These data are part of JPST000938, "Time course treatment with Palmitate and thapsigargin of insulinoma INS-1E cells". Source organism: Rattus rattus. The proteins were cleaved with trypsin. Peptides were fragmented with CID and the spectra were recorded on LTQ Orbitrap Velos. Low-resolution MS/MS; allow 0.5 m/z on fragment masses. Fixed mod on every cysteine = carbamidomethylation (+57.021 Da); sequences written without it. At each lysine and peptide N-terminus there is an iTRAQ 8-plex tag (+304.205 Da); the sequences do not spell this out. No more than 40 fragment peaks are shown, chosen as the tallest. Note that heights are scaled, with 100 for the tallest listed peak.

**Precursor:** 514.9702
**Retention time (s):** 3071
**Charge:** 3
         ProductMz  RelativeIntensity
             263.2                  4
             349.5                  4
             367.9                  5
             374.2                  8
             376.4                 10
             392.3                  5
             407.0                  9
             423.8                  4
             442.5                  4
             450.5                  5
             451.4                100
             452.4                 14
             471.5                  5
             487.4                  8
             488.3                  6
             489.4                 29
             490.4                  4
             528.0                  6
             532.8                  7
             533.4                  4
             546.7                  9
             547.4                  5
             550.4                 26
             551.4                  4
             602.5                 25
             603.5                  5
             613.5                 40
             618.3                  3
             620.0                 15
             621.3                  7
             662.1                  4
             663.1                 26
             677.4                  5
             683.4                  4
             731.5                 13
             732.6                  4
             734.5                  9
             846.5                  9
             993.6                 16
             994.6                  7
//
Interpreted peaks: 451.4 y1, 550.4 y2, 349.5 y3^2+, 407.0 y4^2+, 528.0 y6^2+, 376.4 b1, 489.4 b2, 602.5 b3, 731.5 b4, 846.5 b5, 423.8 b5^2+, 993.6 b6, 546.7 b7^2+, 533.4 y2-NH3, 452.4 y1 13C, 490.4 b2 13C, 551.4 y2 13C, 603.5 b3 13C, 732.6 b4 13C, 994.6 b6 13C
Potential peptides:
1) AILEDM(ox)VK [almost certain, 99%]
Molecular formula: C54[13C]14H119N15[15N]2O20S; Bonds covered: 7 of 7; From protein: Long-chain-fatty-acid--CoA ligase 1 (Acsl1, P18163); Position in protein: 634-641